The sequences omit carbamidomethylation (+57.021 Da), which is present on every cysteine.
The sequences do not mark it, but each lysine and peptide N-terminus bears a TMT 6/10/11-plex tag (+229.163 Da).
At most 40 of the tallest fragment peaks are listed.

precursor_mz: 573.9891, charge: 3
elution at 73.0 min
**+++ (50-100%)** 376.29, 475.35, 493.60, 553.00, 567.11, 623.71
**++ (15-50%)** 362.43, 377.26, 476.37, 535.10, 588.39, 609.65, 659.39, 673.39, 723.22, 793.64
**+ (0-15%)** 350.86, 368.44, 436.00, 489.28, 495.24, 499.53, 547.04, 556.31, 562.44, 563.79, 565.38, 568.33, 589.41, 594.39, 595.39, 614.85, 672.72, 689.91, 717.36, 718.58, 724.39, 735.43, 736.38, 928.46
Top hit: QHVEFDM(ox)LVK, 99%
Mods: oxidation on M7
Molecular formula: C72[13C]8H128N16[15N]2O21S
Monoisotopic mass: 1718.9431 Da
Precursor error: +1.4 ppm
Explained intensity: 64%
From protein: Integrator complex subunit 13 (INTS13, Q9NVM9)
Residues the ladder does not order: Q1-H2
Peaks accounted for: 376.29 [y1], 475.35 [y2], 588.39 [y3], 735.43 [y4], 368.44 [y4^2], 499.53 [y6^2], 563.79 [y7^2], 495.24 [b2], 594.39 [b3], 723.22 [b4], 362.43 [b4^2], 436.00 [b5^2], 493.60 [b6^2], 567.11 [b7^2], 623.71 [b8^2], 717.36 [y4-H2O], 377.26 [y1+i], 595.39 [b3+i], 724.39 [b4+i], 736.38 [y4+i]

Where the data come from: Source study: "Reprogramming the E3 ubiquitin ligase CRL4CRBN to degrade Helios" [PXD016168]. Sample: Homo sapiens. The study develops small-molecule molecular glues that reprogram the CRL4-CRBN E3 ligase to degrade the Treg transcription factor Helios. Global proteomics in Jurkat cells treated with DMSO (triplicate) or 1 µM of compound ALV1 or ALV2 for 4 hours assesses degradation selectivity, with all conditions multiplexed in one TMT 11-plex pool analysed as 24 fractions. Experimental condition: run type: fraction series; strain: Jurkat; material: cells; health: T-cell acute lymphoblastic leukemia cell line; time: 4 hours; tmt channels: vehicle (DMSO) x3, ALV1 1 µM, ALV2 1 µM; fraction: 1. Digestion protease: trypsin. Recorded with CID fragmentation (instrument: Orbitrap Fusion Lumos). Fragment m/z values are accurate only to about 0.5.